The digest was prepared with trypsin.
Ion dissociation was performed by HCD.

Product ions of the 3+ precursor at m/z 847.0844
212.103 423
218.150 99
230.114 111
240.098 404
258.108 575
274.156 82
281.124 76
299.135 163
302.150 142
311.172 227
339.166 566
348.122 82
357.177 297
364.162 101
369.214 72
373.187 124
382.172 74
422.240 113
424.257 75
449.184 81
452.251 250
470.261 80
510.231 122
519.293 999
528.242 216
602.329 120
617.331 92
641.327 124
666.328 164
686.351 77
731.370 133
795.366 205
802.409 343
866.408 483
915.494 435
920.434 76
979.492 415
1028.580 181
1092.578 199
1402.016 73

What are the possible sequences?
EQVLFSSEPNSTQIIAEM[+15.9949]PGFAK
Conf.: confident

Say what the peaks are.
212.10 (internal-PN), 218.15 (y2), 230.11 (a2), 240.10 (b2-H2O), 258.11 (b2), 281.12 (internal-PNS-H2O), 299.14 (internal-PNS), 302.15 (internal-PGF), 339.17 (b3-H2O), 348.12 (internal-AEM[+15.9949]), 357.18 (b3), 373.19 (internal-PGFA), 422.24 (y4), 449.18 (internal-M[+15.9949]PGF), 452.25 (b4-H2O), 470.26 (b4), 519.29 (y5), 528.24 (internal-PNSTQ), 602.33 (y6-CH4SO), 617.33 (b5), 641.33 (internal-PNSTQI), 666.33 (y6), 686.35 (b6-H2O), 731.37 (y7-CH4SO), 795.37 (y7), 802.41 (y8-CH4SO), 866.41 (y8), 915.49 (y9-CH4SO), 920.43 (b8), 979.49 (y9), 1028.58 (y10-CH4SO), 1092.58 (y10)